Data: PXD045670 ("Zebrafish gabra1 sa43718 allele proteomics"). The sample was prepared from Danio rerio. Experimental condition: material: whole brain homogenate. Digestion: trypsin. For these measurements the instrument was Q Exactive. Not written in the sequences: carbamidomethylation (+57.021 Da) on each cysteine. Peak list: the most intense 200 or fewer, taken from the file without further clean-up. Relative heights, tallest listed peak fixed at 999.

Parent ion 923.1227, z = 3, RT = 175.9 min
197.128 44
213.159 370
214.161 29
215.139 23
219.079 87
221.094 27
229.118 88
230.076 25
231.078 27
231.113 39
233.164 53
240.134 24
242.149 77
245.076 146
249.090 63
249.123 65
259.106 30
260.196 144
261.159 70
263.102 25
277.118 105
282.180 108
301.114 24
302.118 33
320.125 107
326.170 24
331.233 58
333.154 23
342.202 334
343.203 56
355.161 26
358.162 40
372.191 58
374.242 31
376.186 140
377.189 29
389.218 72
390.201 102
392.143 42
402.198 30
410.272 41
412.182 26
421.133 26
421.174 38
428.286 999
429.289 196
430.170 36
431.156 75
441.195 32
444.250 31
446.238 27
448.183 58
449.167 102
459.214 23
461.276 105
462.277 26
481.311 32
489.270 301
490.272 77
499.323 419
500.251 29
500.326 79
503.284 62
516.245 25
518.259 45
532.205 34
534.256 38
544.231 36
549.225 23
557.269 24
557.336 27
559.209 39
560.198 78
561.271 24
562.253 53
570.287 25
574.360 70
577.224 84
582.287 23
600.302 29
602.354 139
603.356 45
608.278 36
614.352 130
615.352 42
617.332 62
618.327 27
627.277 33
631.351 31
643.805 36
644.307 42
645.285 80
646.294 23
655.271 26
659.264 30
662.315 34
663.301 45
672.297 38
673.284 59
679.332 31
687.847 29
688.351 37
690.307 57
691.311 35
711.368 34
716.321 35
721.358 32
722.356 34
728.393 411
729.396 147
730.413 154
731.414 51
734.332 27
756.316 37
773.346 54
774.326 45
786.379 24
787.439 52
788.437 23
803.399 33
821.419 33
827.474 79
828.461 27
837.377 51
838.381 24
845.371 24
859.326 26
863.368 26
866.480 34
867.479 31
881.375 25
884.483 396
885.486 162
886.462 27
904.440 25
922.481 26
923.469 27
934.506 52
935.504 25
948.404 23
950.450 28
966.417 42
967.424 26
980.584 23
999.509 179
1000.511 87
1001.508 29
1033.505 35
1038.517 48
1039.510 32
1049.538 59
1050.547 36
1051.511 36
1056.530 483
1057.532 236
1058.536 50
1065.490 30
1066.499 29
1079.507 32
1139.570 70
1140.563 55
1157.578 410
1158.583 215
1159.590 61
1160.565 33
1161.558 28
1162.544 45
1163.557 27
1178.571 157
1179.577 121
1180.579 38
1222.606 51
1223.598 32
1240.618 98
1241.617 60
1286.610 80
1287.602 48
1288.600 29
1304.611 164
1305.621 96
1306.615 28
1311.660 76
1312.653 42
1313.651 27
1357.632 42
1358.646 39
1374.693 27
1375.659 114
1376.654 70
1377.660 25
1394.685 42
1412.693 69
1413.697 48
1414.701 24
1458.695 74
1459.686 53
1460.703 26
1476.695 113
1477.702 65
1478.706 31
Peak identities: 260.196 = y2 +LK; 331.233 = y3 +A; 428.286 = y4 +P; 499.323 = y5 +A; 614.352 = y6 +D; 728.393 = y7 +N; 884.483 = y9 +GV; 999.509 = y10 +D; 1056.530 = y11 +G; 1157.578 = y12 +T; 1304.611 = y13 +M(+15.99); 1375.659 = y14 +A; 1476.695 = y15 +T; 213.159 = b2 +IV; 342.202 = b3 +E; 489.270 = b4 +F; 602.354 = b5 +L; 730.413 = b6 +Q; 787.439 = b7 +G; 934.506 = b8 +F; 1178.571 = b10 +DE; 410.272 = y4-H2O; 711.368 = y7-NH3; 1038.517 = y11-H2O; 1139.570 = y12-H2O; 570.287 = y12-H2O++; 1240.618 = y13-CH4SO; 1286.610 = y13-H2O; 643.805 = y13-H2O++; 1311.660 = y14-CH4SO; 1357.632 = y14-H2O; 1412.693 = y15-CH4SO; 1458.695 = y15-H2O; 1160.565 = b10-H2O; 1374.693 = b12-H2O; 461.276 = a4; 574.360 = a5; 197.128 = int(IT-H2O); 215.139 = int(IT); 219.079 = int(AM(+15.99)); 221.094 = int(M(+15.99)T-CO); 229.118 = int(VE); 230.076 = int(ND); 231.078 = int(M(+15.99)T-H2O); 233.164 = int(FL-CO); 240.134 = int(APA); 242.149 = int(LQ); 245.076 = int(DE); 249.090 = int(M(+15.99)T); 249.123 = int(EF-CO); 259.106 = int(EF-H2O); 261.159 = int(FL); 263.102 = int(FD); 277.118 = int(EF); 282.180 = int(PAL); 301.114 = int(NDA); 320.125 = int(GFD); 333.154 = int(QGF); 355.161 = int(DAPA); 358.162 = int(DEI); 372.191 = int(EFL-H2O); 376.186 = int(VEF); 389.218 = int(FLQ); 390.201 = int(EFL); 392.143 = int(FDE); 421.174 = int(TAM(+15.99)T); 446.238 = int(FLQG); 448.183 = int(QGFD); 449.167 = int(GFDE); 518.259 = int(EFLQ); 214.161 = b2 iso1; 343.203 = b3 iso1; 377.189 = int(VEF) iso1; 429.289 = y4 iso1; 462.277 = a4 iso1; 490.272 = b4 iso1; 500.326 = y5 iso1; 603.356 = b5 iso1; 615.352 = y6 iso1; 644.307 = y13-H2O++ iso1; 729.396 = y7 iso1; 731.414 = b6 iso1; 788.437 = b7 iso1; 885.486 = y9 iso1; 935.504 = b8 iso1; 1000.511 = y10 iso1; 1001.508 = y10 iso2; 1057.532 = y11 iso1; 1058.536 = y11 iso2; 1158.583 = y12 iso1; 1159.590 = y12 iso2; 1179.577 = b10 iso1; 1180.579 = b10 iso2; 1241.617 = y13-CH4SO iso1; 1287.602 = y13-H2O iso1; 1288.600 = y13-H2O iso2; 1305.621 = y13 iso1; 1306.615 = y13 iso2; 1312.653 = y14-CH4SO iso1; 1313.651 = y14-CH4SO iso2; 1358.646 = y14-H2O iso1; 1376.654 = y14 iso1; 1377.660 = y14 iso2; 1413.697 = y15-CH4SO iso1; 1414.701 = y15-CH4SO iso2; 1459.686 = y15-H2O iso1; 1477.702 = y15 iso1; 1478.706 = y15 iso2
Leading candidate: IVEFLQGFDEITAM(+15.99)TGDGVNDAPALK (99%)
Formula: C122H191N29O42S | Calculated monoisotopic mass: 2766.3422 Da | Error: +1.5 ppm | Matched intensity: 77% | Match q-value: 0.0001 | Residues whose order the peaks leave open: I1-V2, D9-E10, G18-V19, L25-K26